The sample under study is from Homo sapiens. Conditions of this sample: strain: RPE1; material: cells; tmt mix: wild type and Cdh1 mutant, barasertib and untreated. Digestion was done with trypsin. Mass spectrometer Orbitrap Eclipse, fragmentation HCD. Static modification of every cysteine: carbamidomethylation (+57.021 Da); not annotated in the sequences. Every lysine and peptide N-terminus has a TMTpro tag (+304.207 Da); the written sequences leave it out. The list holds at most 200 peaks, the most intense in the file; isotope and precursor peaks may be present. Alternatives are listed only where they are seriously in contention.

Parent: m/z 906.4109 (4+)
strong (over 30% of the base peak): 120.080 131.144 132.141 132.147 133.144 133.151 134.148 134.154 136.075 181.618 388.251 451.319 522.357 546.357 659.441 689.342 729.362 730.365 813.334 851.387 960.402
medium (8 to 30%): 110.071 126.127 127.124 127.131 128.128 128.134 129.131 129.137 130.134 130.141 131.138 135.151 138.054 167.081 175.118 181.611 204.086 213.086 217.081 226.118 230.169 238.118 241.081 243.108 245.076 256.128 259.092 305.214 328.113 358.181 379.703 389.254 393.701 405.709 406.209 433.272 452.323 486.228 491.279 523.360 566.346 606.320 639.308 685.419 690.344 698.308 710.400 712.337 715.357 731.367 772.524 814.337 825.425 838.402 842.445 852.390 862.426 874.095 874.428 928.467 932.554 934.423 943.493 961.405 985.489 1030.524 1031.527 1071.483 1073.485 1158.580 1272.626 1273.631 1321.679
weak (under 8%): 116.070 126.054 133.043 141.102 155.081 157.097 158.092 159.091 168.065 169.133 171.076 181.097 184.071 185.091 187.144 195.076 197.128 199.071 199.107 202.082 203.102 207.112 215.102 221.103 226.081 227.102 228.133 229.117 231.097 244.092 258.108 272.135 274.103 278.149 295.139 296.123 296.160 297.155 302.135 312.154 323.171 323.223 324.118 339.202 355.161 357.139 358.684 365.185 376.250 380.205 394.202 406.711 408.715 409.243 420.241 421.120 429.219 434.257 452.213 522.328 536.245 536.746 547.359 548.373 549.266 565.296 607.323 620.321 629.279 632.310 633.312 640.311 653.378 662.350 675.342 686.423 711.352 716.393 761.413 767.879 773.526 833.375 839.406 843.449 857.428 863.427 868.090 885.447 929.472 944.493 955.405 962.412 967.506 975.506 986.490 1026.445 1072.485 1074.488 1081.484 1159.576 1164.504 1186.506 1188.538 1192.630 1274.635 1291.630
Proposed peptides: {"T[Phospho]PDDFLNSVDEMDTGDTINQSTLPSQQNR": 0.90}
Calculated mass: 3621.6103 Da
Bond coverage: 13 of 28
Source protein: Transcriptional coactivator YAP1 (YAP1, P46937)
Organism: Homo sapiens
Precursor neutral mass: 3621.614 Da
Order taken from the database: P2-D3, N7-I18, S25-N28
Fragment matches:
- 175.118: y1
- 632.310: y5
- 729.362: y6
- 365.185: y6^2+
- 842.445: y7
- 943.493: y8
- 1030.524: y9
- 1158.580: y10
- 1272.626: y11
- 486.228: b1
- 698.308: b3
- 813.334: b4
- 960.402: b5
- 1073.485: b6
- 158.092: y1-17
- 272.135: y2-17
- 711.352: y6-18
- 712.337: y6-17
- 825.425: y7-17
- 715.357: b4-98
- 862.426: b5-98
- 975.506: b6-98
- 274.103: int DTG
- 302.135: int SVD
- 328.113: int PDD
- 120.080: immonium F
- 305.214: whole tag
- 126.127: reporter
- 127.124: reporter
- 127.131: reporter
- 128.128: reporter
- 128.134: reporter
- 129.131: reporter
- 129.137: reporter
- 130.134: reporter
- 130.141: reporter
- 131.138: reporter
- 131.144: reporter
- 132.141: reporter
- 132.147: reporter
- 133.144: reporter
- 133.151: reporter
- 134.148: reporter
- 134.154: reporter
- 135.151: reporter
- 633.312: y5 iso1
- 730.365: y6 iso1
- 731.367: y6 iso2
- 814.337: b4 iso1
- 843.449: y7 iso1
- 863.427: b5-98 iso1
- 944.493: y8 iso1
- 961.405: b5 iso1
- 962.412: b5 iso2
- 1031.527: y9 iso1
- 1074.488: b6 iso1
- 1159.576: y10 iso1
- 1273.631: y11 iso1
- 1274.635: y11 iso2